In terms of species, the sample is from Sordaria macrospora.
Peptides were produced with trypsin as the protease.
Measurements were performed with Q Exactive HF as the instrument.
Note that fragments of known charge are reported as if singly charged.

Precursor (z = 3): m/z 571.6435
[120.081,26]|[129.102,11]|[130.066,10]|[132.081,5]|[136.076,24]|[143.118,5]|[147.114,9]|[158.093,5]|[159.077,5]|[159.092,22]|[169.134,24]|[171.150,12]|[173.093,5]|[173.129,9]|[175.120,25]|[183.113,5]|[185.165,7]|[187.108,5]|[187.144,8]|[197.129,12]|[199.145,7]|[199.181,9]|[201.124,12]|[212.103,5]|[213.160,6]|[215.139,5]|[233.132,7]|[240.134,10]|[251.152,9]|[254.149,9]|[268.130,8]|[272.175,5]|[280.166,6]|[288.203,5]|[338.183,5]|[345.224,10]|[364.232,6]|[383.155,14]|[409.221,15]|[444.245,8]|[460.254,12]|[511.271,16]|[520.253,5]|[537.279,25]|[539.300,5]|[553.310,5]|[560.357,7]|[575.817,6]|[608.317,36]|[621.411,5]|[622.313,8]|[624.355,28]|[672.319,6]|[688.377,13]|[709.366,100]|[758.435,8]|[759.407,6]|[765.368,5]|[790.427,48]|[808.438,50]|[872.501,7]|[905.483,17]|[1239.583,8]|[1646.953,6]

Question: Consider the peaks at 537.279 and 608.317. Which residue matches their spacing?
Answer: A residue mass of 71.037, that of alanine (A), matches the observed gap of 71.038.

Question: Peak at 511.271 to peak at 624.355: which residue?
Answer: The observed gap, 113.084, agrees with the residue mass of leucine or isoleucine (L/I), 113.084.

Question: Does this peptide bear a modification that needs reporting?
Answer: Yes, oxidation on M1.

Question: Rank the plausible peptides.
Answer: M(ox)ILHLPSPVTAQAYR
Assignment confidence: almost certain

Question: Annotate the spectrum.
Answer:
y6+: 709.366
b7+: 808.438
b7-H2O+: 790.427
y5+: 608.317
b5+: 624.355
y4+: 537.279
y1+: 175.120
imm Y: 136.076
b4+: 511.271
y3+: 409.221
b13++: 688.377
b2-CH4SO+: 197.129
int(VT): 201.124
int(VT-CO): 173.129
int(LH): 251.152
b8-H2O++: 444.245
b5-CH4SO+: 560.357
a2+: 233.132
int(VT-H2O): 183.113
int(TA): 173.093
y2+: 338.183
y4-NH3+: 520.253
b10++: 553.310
y1-NH3+: 158.093

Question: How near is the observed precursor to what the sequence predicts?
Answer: The computed m/z is 571.6433; the error is therefore +0.4 ppm.

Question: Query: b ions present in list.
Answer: b4, b5, b7, b10 and b13.

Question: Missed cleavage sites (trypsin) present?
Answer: Zero missed sites.